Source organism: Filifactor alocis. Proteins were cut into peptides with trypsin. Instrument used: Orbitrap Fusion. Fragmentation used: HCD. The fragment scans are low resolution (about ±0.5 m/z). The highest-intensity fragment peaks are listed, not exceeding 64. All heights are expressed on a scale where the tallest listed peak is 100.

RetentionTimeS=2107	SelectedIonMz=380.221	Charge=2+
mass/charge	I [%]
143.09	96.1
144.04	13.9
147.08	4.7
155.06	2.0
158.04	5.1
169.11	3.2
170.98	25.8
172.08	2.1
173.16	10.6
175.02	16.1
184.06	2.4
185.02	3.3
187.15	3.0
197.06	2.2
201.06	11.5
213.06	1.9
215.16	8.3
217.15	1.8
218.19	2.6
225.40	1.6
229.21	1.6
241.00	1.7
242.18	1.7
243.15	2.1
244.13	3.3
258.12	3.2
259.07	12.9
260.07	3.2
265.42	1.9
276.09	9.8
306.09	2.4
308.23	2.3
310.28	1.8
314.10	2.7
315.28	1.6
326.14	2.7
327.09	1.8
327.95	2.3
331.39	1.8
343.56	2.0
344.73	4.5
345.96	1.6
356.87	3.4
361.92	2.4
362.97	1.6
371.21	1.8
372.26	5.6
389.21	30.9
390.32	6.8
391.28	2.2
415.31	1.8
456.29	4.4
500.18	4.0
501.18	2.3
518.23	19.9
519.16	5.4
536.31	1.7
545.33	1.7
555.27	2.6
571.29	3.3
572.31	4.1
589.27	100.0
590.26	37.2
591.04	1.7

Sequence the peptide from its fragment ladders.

The uncharged mass of the precursor at m/z 380.221 (2+) is 758.427 Da.

Beginning at water plus a proton (19.018), read the y ions from the C-terminus:
y1 175.02: +156.00 = R
y2 276.09: +101.07 = T
y3 389.21: +113.12 = L/I
y4 518.23: +129.02 = E
y5 589.27: +71.04 = A
Beyond the last y ion, up to the whole peptide (MH+): 170.16 = a gap consistent with A + V, or G + L/I

These steps get as far as <170.16>AELTR, leaving the gaps open. L stands for leucine or isoleucine, which have the same mass.

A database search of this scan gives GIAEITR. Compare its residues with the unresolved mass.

GI weighs 170.106, for the gap of 170.16.
Calculated mass 758.429 Da; observed 758.427 Da.

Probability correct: 0.98
Annotated peaks:
143.09: a2
158.04: y1-NH3
170.98: b2
175.02: y1
258.12: y2-H2O
259.07: y2-NH3
276.09: y2
389.21: y3
390.32: y3 iso1
500.18: y4-H2O
518.23: y4
519.16: y4 iso1
571.29: y5-H2O
589.27: y5
590.26: y5 iso1